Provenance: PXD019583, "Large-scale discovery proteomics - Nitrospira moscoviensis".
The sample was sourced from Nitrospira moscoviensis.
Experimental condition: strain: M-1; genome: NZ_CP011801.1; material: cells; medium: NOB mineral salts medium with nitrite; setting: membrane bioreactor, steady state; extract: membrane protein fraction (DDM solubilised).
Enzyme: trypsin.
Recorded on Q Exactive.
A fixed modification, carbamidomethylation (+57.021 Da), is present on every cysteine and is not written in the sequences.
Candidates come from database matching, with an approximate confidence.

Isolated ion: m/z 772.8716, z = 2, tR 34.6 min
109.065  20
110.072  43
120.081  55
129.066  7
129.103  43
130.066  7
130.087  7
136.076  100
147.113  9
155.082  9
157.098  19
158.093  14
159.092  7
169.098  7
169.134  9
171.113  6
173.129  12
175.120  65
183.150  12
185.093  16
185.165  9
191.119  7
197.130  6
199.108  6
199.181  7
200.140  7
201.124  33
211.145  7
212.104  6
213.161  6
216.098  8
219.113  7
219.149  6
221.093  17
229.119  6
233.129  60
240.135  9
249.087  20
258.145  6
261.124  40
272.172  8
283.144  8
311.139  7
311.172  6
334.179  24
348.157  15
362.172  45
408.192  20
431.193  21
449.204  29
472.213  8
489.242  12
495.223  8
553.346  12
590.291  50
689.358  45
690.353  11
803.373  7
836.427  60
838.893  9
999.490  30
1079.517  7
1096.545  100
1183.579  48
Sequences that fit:
#1 [Formyl]-GYISPYFVTNAER: strong
Mods: formylation on the N-terminus; Monoisotopic mass: 1543.7307 Da; Bond coverage: 9 of 12; Species: Nitrospira moscoviensis; Order not fixed by the main ion series: G1-Y2, N10-E12
What each peak is:
y1 +R 175.12
y4 +NAE 489.24
y5 +T 590.29
y6 +V 689.36
y7 +F 836.43
y8 +Y 999.49
y9 +P 1096.55
y10 +S 1183.58
b2 +[Formyl]-GY 249.09
b3 +I 362.17
b4 +S 449.20
y1-NH3 158.09
y4-NH3 472.21
y9-NH3 1079.52
b4-H2O 431.19
a2 221.09
a3 334.18
internal SP-CO 157.10
internal IS-CO 173.13
internal SP 185.09
internal IS 201.12
internal TN 216.10
internal PY-CO 233.13
internal PY 261.12
internal YF-CO 283.14
internal YF 311.14
internal SPY 348.16
internal PYF 408.19
internal SPYF 495.22
Imm-F 120.08
Imm-Y 136.08